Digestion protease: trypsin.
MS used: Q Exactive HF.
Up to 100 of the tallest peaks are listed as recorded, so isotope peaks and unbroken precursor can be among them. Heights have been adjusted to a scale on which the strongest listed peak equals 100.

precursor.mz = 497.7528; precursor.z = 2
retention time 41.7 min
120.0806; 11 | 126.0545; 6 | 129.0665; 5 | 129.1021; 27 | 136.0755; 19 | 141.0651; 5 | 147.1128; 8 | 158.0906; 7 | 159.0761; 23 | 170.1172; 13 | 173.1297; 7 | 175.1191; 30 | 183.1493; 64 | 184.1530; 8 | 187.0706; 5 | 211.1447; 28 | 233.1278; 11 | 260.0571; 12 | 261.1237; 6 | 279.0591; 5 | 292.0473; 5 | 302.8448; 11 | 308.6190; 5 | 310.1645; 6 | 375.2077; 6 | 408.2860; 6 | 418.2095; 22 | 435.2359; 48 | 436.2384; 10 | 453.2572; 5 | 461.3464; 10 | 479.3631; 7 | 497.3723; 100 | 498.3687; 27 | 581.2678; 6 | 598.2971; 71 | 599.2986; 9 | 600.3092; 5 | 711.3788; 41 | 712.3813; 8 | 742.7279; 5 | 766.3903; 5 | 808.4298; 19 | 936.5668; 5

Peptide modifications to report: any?
No, there is none to report.

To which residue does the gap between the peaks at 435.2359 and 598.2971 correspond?
The gap equals 163.0612 and corresponds to tyrosine (Y), which has a residue mass of 163.0633.

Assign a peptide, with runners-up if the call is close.
DAPLYPYR 0.99

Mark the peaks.
y4 598.2971, internal PL-CO 183.1493, y3 435.2359, y5 711.3788, y1 175.1191, internal PL 211.1447, a2 159.0761, y3-NH3 418.2095, y6 808.4298, imm(Y) 136.0755, internal YP-CO 233.1278, y3 13C 436.2384, y4 13C 599.2986, y5 13C 712.3813, internal PL-CO 13C 184.1530, y1-NH3 158.0906, y4-NH3 581.2678, internal YP 261.1237, b2 187.0706

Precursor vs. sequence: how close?
Compared with the calculated m/z (497.7533), the error amounts to -0.9 ppm.

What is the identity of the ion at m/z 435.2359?
The ion y3 gives the peak at m/z 435.2359; it corresponds to the last 3 residues (PYR), charge 1+.

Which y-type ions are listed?
y1, y3, y4, y5 and y6.

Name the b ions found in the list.
b2.